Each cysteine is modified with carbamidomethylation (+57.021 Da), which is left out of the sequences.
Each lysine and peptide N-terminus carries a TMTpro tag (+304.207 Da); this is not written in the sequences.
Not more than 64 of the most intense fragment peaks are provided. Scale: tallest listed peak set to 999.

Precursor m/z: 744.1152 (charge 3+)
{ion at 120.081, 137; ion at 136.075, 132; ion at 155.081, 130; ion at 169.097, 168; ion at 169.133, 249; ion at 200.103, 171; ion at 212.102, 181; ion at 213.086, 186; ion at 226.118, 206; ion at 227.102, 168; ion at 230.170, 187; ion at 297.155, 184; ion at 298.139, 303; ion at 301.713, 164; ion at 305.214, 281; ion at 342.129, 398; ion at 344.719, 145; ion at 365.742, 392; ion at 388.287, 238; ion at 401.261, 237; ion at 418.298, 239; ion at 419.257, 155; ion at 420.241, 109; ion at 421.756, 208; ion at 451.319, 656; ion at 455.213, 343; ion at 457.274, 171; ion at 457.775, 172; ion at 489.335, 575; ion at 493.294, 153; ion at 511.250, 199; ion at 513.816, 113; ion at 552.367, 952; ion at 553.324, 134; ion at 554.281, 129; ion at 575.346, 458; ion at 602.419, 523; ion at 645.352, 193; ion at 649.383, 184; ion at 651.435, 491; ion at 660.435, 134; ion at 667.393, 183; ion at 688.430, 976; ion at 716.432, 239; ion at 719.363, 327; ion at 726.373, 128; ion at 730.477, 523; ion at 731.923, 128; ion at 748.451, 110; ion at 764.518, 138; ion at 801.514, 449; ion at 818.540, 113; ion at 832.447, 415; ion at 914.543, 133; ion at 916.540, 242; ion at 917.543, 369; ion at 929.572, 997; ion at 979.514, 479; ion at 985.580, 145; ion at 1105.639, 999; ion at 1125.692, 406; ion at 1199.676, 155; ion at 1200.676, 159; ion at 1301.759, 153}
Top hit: LALQAQPVPDELVTK
Certainty: confident
Modified residues: only the fixed ones
Elemental formula: C89[13C]14H174N20[15N]4O29
Calculated monoisotopic mass: 2229.3230 Da
Precursor error: +0.4 ppm
Matched intensity: 46%
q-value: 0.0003
Protein: Ankyrin-1 (ANK1, P16157)
Position in protein: 1106-1120
Organism: Homo sapiens
Measured neutral mass: 2229.324 Da
Fragment matches:
m/z 297.155: internal AQP
m/z 305.214: cleaved tag
m/z 342.129: internal PDE
m/z 418.298: b1
m/z 451.319: y1
m/z 455.213: internal PDEL
m/z 489.335: b2
m/z 552.367: y2
m/z 553.324: y7^2
m/z 554.281: internal PDELV
m/z 602.419: b3
m/z 651.435: y3
m/z 730.477: b4
m/z 764.518: y4
m/z 801.514: b5
m/z 929.572: b6
m/z 1105.639: y7
m/z 1125.692: b8
m/z 1301.759: y9

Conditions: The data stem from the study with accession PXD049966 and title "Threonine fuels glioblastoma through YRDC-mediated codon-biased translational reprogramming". The sample analysed here came from Homo sapiens. Experimental condition: strain: GSC456; material: glioblastoma stem cells; health: glioblastoma; fraction: 04. The proteins were cleaved with trypsin. Fragmentation: HCD; instrument: Orbitrap Fusion Lumos.